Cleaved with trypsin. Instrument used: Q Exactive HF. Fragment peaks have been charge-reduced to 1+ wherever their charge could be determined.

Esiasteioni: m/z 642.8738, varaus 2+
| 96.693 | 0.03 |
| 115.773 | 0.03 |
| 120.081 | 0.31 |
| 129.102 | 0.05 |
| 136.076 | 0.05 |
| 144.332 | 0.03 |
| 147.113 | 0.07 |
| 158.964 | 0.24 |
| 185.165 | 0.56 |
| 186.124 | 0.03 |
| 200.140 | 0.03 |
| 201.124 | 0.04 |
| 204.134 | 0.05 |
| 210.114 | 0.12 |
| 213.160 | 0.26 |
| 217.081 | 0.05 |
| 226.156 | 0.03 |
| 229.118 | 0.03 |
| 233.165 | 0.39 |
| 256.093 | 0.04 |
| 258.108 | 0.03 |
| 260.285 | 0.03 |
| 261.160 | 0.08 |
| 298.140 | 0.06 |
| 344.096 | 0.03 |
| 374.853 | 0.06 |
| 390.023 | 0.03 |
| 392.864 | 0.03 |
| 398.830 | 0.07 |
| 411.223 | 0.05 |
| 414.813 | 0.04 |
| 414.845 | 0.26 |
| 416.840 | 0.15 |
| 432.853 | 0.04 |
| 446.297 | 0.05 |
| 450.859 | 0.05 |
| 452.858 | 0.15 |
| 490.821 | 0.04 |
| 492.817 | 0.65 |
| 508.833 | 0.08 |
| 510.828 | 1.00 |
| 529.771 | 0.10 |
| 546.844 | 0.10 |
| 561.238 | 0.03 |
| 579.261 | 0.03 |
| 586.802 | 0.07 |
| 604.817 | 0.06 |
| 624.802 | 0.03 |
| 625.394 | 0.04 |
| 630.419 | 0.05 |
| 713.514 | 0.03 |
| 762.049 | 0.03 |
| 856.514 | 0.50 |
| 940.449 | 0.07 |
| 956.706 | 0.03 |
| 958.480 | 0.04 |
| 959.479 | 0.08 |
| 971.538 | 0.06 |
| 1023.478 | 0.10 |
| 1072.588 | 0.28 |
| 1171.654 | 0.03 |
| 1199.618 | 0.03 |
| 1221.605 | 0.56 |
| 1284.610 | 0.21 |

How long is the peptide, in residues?
12 residues long.

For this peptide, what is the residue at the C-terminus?
That is lysine (K).

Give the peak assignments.
y1 +K 147.11, y4 +SVI 446.30, y6 +AL 630.42, y8 +PE 856.51, y9 +D 971.54, y10 +T 1072.59, y11 +V 1171.65, b2 +LV 213.16, y1-H2O 129.10, b4-H2O 411.22, a2 185.17, internal-PEA 298.14

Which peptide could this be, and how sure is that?
1) LVTDPEALSVIK (99%)

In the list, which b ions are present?
b2.

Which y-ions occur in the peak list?
y1, y4, y6, y8, y9, y10 and y11.

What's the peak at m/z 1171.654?
The identity of the m/z 1171.654 peak is y11: the last 11 residues (VTDPEALSVIK), charge 1+.

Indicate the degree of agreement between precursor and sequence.
A theoretical m/z of 642.8741 puts the error at -0.5 ppm.